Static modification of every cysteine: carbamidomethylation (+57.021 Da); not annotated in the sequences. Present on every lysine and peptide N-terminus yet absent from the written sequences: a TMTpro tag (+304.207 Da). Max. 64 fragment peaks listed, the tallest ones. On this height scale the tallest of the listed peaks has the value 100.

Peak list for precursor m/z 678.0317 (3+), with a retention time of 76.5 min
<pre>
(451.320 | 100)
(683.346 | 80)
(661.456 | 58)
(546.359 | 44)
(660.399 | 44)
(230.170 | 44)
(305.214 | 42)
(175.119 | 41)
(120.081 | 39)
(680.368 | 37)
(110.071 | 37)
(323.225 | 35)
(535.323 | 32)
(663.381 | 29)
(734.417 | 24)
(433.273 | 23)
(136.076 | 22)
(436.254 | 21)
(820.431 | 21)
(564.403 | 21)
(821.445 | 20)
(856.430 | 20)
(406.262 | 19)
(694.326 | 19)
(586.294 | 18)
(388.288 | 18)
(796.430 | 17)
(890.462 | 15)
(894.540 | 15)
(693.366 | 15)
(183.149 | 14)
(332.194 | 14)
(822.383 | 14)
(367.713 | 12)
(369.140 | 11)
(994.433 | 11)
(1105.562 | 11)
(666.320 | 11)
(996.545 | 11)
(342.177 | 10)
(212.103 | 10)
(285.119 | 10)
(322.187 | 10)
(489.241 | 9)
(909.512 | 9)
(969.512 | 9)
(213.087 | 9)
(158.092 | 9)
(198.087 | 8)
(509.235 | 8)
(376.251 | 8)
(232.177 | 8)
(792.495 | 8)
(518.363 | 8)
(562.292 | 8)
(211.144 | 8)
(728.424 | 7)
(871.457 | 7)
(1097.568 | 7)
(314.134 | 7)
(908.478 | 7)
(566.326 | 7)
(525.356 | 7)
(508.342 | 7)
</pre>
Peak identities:
683.346,y6
305.214,whole tag
175.119,y1
535.323,b2
663.381,b3
734.417,b4
436.254,b1
821.445,b5
586.294,y5
796.430,y7
1105.562,b8-H2O
666.320,y6-NH3
996.545,y9
342.177,y6++
489.241,y4
909.512,y8
158.092,y1-NH3
509.235,int. PPAQD
908.478,b6
Call: MVQASSQSLLPPAQDR
Est. probability: 0.99
Lower-ranked matches: nothing close
Modified residues: only the fixed ones; Elemental formula: C80[13C]7H147N23[15N]2O28S; Theoretical neutral mass: 2031.0744 Da; Matched intensity: 32%; Source protein: Serine/arginine repetitive matrix protein 2 (Srrm2, Q8BTI8); Residues: 2386-2401; Taxon: Mus musculus; Observed mass: 2031.073 Da; Order not fixed by the main ion series: A13-D15

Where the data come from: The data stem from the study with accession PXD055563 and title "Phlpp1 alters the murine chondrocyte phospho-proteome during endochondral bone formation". The material is from Mus musculus. Sample details: material: chondrocytes; extract: total protein (unenriched); fraction: 06. Enzyme: trypsin. Note that the instrument was Orbitrap Fusion Lumos.